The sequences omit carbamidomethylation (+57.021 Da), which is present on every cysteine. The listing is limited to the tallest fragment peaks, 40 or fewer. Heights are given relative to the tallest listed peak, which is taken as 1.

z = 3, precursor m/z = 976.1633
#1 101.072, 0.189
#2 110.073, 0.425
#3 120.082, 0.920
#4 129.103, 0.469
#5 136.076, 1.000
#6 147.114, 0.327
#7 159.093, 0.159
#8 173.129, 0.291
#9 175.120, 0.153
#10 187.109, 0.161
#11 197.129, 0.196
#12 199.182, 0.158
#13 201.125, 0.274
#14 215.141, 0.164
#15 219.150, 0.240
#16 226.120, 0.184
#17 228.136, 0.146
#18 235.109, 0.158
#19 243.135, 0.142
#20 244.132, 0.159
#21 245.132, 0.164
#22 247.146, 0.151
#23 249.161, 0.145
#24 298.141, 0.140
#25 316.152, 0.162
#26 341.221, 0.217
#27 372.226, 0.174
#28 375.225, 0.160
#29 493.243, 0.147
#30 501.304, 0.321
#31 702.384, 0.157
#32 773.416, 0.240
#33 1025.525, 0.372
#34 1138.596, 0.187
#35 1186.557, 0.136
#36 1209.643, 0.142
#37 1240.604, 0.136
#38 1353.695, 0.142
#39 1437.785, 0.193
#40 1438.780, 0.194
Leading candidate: LSDYYIDKELIYNSAISDIYTAIDK (prob. 90%)
Formula: C134H204N28O45
Precursor error: +5.0 ppm
Bonds covered: 9 of 24
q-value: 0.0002
Protein match: Cyclin-dependent protein kinase-activating kinase (CAK1, A0A1D8PH53)
Position in protein: 3-27
Species: Candida albicans
Neutral mass: 2925.468 Da
Stretches of unproven order: L1-S2, Y4-L10, Y12-S14, S17-A22, I23-D24
Assigned peaks:
#1 101.072, 0.189 none
#2 110.073, 0.425 none
#3 120.082, 0.920 none
#4 129.103, 0.469 y1-H2O
#5 136.076, 1.000 Imm-Y
#6 147.114, 0.327 y1
#7 159.093, 0.159 none
#8 173.129, 0.291 a2
#9 175.120, 0.153 none
#10 187.109, 0.161 none
#11 197.129, 0.196 none
#12 199.182, 0.158 none
#13 201.125, 0.274 b2
#14 215.141, 0.164 none
#15 219.150, 0.240 none
#16 226.120, 0.184 none
#17 228.136, 0.146 none
#18 235.109, 0.158 none
#19 243.135, 0.142 none
#20 244.132, 0.159 y2-H2O
#21 245.132, 0.164 none
#22 247.146, 0.151 none
#23 249.161, 0.145 none
#24 298.141, 0.140 b3-H2O
#25 316.152, 0.162 b3
#26 341.221, 0.217 none
#27 372.226, 0.174 none
#28 375.225, 0.160 y3
#29 493.243, 0.147 none
#30 501.304, 0.321 none
#31 702.384, 0.157 none
#32 773.416, 0.240 none
#33 1025.525, 0.372 y9
#34 1138.596, 0.187 y10
#35 1186.557, 0.136 none
#36 1209.643, 0.142 y11
#37 1240.604, 0.136 b10
#38 1353.695, 0.142 b11
#39 1437.785, 0.193 none
#40 1438.780, 0.194 none

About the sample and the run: Material from Candida albicans was analysed. Conditions of this sample: material: isolated mitochondria; extract: FASP trypsin digest. The digest was prepared with trypsin. Tandem mass spectra were obtained on LTQ Orbitrap Elite by means of HCD fragmentation.